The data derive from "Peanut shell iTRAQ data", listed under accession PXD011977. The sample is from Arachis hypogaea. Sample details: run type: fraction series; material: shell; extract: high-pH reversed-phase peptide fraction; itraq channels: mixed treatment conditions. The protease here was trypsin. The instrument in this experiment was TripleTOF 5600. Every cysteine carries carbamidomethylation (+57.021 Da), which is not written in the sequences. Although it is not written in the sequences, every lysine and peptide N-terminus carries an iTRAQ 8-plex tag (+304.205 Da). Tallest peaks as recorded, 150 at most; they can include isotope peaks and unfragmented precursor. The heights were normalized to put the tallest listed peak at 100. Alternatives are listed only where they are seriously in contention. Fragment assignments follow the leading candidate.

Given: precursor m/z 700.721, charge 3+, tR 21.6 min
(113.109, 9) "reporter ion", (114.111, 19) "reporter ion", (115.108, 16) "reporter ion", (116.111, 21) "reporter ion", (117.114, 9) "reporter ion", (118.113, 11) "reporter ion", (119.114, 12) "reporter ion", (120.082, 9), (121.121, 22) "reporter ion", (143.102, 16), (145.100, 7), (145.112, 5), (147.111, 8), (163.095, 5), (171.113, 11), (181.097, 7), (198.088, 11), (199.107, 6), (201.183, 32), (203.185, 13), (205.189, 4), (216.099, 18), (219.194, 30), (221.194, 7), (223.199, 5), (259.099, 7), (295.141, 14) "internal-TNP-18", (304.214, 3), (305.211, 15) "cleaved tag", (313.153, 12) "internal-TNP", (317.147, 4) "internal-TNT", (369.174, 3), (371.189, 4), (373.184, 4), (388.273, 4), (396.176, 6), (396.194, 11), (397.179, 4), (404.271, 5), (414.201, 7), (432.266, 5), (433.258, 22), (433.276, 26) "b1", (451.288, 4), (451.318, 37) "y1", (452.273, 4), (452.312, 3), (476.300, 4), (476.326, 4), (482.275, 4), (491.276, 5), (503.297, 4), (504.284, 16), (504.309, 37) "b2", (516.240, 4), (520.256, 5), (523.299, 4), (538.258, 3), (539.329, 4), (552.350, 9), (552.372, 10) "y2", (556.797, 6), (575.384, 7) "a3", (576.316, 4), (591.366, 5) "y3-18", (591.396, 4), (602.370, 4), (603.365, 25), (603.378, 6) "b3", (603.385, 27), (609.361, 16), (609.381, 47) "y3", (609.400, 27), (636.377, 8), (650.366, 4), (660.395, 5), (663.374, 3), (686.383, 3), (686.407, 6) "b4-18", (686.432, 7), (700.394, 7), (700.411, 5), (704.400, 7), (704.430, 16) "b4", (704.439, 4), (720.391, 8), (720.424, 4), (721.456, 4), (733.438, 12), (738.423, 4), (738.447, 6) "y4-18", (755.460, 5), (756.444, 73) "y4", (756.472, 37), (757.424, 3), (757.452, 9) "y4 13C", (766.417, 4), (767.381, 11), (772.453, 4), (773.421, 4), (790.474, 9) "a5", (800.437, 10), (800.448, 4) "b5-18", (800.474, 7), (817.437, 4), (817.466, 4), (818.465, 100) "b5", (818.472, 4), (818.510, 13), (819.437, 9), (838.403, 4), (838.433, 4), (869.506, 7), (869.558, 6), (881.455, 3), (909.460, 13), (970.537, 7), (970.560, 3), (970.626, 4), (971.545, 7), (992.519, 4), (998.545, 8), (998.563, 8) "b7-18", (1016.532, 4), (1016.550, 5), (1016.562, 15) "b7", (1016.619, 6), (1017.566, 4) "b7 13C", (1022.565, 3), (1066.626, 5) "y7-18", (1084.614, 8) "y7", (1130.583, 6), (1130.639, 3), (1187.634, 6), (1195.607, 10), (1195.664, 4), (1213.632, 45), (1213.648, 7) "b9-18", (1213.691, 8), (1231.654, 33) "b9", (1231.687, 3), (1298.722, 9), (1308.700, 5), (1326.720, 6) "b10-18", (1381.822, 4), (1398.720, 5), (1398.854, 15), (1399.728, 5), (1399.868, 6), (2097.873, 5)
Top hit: QAVTNPTNTLFGTK (prob. 0.99)
Modifications: only the fixed ones; Share of listed intensity explained: 42%; Bond coverage: 11 of 13; Neutral mass: 2099.141 Da; Order taken from the database: P6-T7, N8-T9